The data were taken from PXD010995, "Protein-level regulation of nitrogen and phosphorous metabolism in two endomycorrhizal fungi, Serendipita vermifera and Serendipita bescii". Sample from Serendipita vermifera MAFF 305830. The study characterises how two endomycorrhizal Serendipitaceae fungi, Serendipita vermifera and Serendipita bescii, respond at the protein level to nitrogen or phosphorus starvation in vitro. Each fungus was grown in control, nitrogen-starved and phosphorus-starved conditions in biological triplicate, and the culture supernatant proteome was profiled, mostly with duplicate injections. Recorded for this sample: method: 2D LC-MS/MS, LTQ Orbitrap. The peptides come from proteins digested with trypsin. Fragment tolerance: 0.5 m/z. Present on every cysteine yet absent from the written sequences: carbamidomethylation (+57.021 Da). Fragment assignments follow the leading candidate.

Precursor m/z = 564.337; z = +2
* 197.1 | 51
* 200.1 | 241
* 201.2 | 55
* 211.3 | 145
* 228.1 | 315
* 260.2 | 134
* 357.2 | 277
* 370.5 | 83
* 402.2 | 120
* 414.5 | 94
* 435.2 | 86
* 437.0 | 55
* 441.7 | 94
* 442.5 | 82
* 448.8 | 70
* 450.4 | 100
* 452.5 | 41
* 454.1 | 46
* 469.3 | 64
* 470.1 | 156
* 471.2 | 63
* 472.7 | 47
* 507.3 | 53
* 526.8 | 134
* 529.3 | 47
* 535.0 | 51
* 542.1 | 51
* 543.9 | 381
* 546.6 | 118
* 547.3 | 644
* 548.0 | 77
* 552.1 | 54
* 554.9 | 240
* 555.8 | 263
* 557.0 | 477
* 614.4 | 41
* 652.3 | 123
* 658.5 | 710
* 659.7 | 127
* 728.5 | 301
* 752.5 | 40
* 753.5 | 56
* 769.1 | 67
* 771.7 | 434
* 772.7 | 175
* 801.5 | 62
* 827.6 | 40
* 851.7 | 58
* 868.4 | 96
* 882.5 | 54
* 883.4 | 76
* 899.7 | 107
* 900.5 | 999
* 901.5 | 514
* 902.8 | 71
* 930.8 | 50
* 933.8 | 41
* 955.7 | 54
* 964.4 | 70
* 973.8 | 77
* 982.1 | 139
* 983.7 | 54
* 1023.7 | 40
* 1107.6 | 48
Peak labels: 260.2 [y2 +IK], 658.5 [y6], 771.7 [y7 +L], 900.5 [y8 +E], 507.3 [y9++ +L], 228.1 [b2 +NL], 357.2 [b3 +E], 470.1 [b4 +L], 868.4 [b8], 753.5 [y7-H2O], 882.5 [y8-H2O], 883.4 [y8-NH3], 211.3 [b2-NH3], 752.5 [b7-NH3], 964.4 [b9-NH3], 200.1 [a2], 471.2 [b4 isotope], 659.7 [y6 isotope], 772.7 [y7 isotope], 901.5 [y8 isotope]
Suggested sequence: NLELGELVIK - 0.99
Calculated monoisotopic mass: 1126.6598 Da | Share of listed intensity explained: 49% | Cleavages seen: 5 of 9 | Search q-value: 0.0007 | Protein match: Ribosomal protein L22 (M408DRAFT_328417, A0A0C3BCW3) | Organism: Serendipita vermifera | Order not shown by the fragments: G5-V8, I9-K10